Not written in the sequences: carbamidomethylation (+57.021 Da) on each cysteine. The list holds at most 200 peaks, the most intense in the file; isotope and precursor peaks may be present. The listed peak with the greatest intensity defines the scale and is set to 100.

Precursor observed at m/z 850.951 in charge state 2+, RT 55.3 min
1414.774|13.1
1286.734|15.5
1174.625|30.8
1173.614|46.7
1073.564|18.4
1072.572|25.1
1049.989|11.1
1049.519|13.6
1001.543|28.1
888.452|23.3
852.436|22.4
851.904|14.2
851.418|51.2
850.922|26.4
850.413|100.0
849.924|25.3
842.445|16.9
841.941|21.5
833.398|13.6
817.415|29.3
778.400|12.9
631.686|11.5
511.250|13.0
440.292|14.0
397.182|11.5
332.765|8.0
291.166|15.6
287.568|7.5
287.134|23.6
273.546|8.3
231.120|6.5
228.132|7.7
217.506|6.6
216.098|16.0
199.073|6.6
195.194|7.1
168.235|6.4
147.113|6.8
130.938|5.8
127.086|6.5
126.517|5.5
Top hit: QSAQLTALAAQQQASGK
Match confidence: 99%
Modified residues: none
Molecular formula: C70H121N23O26
Backbone bonds with an ion: 9 of 16
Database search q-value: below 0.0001
Protein: Synapse-associated protein 1 (Syap1, Q9D5V6)
Protein's organism: Mus musculus
Order not shown by the fragments: Q1-S2, Q4-L5, A10-A14, S15-G16
Matched peaks: 1173.614 y12; 1174.625 y12 M+1; 817.415 y8; 1001.543 y10; 1072.572 y11; 287.134 b3; 888.452 y9; 841.941 precursor-H2O++; 842.445 precursor-H2O++ M+1; 216.098 b2; 291.166 y3; 1414.774 y14; 511.250 b5-NH3; 778.400 y16-NH3++; 397.182 b4-H2O; 147.113 y1; 199.073 b2-NH3

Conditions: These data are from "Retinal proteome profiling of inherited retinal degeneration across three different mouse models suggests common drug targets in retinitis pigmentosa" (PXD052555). Sampled organism(s): Mus musculus. The sample: material: retina; genotype: wild type; health: healthy; time: postnatal day 38; setting: dark rearing to postnatal day 28, then cyclic light rearing for 9 days; sex: female. Enzymatic digestion was performed using trypsin. Which instrument and fragmentation? Q Exactive and HCD.